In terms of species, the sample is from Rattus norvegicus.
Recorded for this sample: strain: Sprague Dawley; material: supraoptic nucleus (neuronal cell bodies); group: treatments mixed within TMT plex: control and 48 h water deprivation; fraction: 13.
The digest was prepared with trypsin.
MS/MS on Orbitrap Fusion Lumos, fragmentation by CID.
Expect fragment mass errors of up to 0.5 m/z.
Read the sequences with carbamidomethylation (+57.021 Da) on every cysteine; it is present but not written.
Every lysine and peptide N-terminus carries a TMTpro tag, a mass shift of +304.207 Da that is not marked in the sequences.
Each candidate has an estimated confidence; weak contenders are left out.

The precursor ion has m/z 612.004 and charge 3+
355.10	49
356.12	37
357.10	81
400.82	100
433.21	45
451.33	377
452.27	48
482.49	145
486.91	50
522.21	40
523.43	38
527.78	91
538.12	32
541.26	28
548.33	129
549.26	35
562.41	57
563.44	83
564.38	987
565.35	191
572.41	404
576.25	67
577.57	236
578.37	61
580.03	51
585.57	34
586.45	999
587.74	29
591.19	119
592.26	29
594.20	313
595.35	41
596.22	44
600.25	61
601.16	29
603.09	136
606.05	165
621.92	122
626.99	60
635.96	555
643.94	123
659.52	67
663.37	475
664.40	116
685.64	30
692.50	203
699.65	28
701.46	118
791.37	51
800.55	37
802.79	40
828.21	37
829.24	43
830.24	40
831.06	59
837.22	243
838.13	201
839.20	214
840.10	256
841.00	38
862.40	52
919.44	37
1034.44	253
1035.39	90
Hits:
- QDDQAGDHVIK (confidence 0.99)
Modified residues: only the fixed ones; Elemental formula: C66[13C]14H130N18[15N]4O26; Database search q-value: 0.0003; Residues the ladder does not order: H8-V9
Peak labels:
ion	m/z
y4++	400.82
y1+	451.33
y1+ 13C	452.27
y6++	486.91
b2+	548.33
b2+ 13C	549.26
y2+	564.38
y2+ 13C	565.35
y8++ or b8++	586.45
parent-H2O+++	606.05
b9++	635.96
y9++	643.94
b3+	663.37
b3+ 13C	664.40
b10++ or y10-H2O++	692.50
y10++	701.46
b4+	791.37
y4+	800.55
b5+	862.40
b6+	919.44
b7+	1034.44
b7+ 13C	1035.39